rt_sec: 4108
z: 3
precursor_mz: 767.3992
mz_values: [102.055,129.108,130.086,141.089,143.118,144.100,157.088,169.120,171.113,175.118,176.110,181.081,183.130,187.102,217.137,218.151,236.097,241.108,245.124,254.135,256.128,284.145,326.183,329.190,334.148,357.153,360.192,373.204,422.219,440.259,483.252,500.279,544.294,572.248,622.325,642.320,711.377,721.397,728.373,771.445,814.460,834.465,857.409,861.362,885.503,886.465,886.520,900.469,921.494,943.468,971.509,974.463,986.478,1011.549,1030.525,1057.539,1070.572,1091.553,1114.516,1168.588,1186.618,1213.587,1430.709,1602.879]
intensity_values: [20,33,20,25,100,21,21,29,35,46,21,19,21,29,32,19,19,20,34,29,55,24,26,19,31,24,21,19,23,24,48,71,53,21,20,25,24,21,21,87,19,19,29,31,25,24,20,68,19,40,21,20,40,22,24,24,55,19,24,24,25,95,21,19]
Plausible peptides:
  AVSSPFVVRGDDGIEGTIPVER [probable]
Calculated monoisotopic mass: 2299.1808 Da | Matched intensity: 34% | Backbone bonds with an ion: 6 of 21 | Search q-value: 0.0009 | Protein match: Uncharacterized BCR, vancomycin resistance protein (Cgl2851, Q8NLT6) | Species: Corynebacterium glutamicum | Order taken from the database: A1-V2, S3-D12, G13-I14, G16-I18, P19-E21
Annotation:
y1	175.118
y4	500.279
y7	771.445
y8	900.469
y10	1070.572
b2	171.113
y4-NH3	483.252
y11-NH3	1168.588
y12-NH3^2+	642.320
b12-NH3	1213.587
a2	143.118
Imm-E	102.055

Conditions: Taxonomy: Corynebacterium glutamicum ATCC 13032. Experimental condition: strain: ATCC 13032; genotype: wild type; material: cells; medium: glucose minimal medium; time: late exponential phase; treatment: regular iron; dose: 36 µM iron. Digest: trypsin. The instrument in this experiment was TripleTOF 6600.